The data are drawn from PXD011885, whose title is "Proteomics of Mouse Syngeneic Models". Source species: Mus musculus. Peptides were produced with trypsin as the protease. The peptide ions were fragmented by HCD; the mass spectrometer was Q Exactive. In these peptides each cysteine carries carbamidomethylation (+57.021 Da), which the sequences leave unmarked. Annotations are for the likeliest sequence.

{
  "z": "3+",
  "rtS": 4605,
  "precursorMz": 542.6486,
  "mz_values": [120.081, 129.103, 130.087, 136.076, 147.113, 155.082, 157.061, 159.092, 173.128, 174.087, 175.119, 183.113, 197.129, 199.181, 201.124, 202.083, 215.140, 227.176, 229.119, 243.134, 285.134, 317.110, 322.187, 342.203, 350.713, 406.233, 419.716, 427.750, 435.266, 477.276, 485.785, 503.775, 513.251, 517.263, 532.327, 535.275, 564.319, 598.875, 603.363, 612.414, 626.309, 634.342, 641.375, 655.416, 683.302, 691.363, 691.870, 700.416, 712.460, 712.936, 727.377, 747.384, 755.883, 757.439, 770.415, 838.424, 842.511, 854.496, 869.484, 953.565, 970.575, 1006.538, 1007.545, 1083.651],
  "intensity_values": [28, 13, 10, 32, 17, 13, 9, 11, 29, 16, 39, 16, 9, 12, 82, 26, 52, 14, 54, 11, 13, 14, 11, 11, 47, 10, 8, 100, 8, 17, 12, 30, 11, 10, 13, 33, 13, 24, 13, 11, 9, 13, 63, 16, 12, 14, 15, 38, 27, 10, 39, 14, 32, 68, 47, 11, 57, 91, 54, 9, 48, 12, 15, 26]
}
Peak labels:
147.113  y_1
612.414  y_5
842.511  y_7
970.575  y_8
485.785  y_8++
1083.651  y_9
598.875  y_10++
655.416  y_11++
712.936  y_12++
202.083  b_2
317.110  b_3
129.103  y_1-H2O
130.087  y_1-NH3
477.276  y_8-NH3++
174.087  a_2
Top candidate: NSDILIQTELRPVK
Estimated probability: 99%
Chemical formula: C71H124N20O23
Error: +5.6 ppm
Matched intensity: 19%
Bonds covered: 8 of 13
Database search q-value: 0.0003
Protein match: Inositol 1,4,5-trisphosphate-gated calcium channel ITPR3 (Itpr3, P70227)
Protein's organism: Mus musculus
Precursor neutral mass: 1624.924 Da